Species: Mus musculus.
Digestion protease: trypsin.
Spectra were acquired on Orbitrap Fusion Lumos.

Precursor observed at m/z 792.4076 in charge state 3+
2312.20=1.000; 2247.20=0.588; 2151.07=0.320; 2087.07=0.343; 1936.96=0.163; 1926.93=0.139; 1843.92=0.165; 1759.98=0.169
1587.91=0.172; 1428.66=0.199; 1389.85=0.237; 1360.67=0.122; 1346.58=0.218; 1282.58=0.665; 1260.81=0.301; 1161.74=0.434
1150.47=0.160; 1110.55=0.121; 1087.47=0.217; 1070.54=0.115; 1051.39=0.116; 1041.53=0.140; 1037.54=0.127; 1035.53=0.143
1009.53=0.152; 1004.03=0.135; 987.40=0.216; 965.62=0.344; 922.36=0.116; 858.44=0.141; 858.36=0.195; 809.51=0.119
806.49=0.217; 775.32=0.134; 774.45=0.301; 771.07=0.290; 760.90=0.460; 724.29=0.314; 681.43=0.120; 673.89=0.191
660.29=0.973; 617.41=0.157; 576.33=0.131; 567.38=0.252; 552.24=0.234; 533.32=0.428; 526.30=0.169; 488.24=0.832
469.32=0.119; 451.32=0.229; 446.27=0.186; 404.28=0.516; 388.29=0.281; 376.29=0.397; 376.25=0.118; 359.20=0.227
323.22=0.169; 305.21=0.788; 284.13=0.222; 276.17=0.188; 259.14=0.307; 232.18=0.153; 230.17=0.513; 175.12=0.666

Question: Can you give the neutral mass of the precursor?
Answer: 2374.201 Da, where the mass equals 3 times (m/z − 1.00728).

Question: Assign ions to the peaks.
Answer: y1 = 175.12 | y2 = 276.17 | y4 = 552.24 | y6 = 724.29 | b1 = 404.28 | b2 = 533.32 | b3 = 965.62 | b5 = 1161.74 | b6 = 1260.81 | b7 = 1389.85 | y2-NH3 = 259.14 | y3-CH4SO = 359.20 | y4-CH4SO = 488.24 | y6-CH4SO = 660.29 | y7-CH4SO = 775.32 | y9-CH4SO = 1051.39 | y12-CH4SO = 1346.58 | b9-CH4SO = 1587.91 | b13-H2O++ = 1041.53 | a1 = 376.29 | prec-CH4SO+++ = 771.07 | intact tag = 305.21

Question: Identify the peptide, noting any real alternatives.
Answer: (+304.21)-VEK(+304.21)PVVEM(+15.99)DGDEM(+15.99)TR
Match probability: 0.99
Alternative assignments: -

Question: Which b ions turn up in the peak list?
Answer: b1, b2, b3, b5, b6 and b7.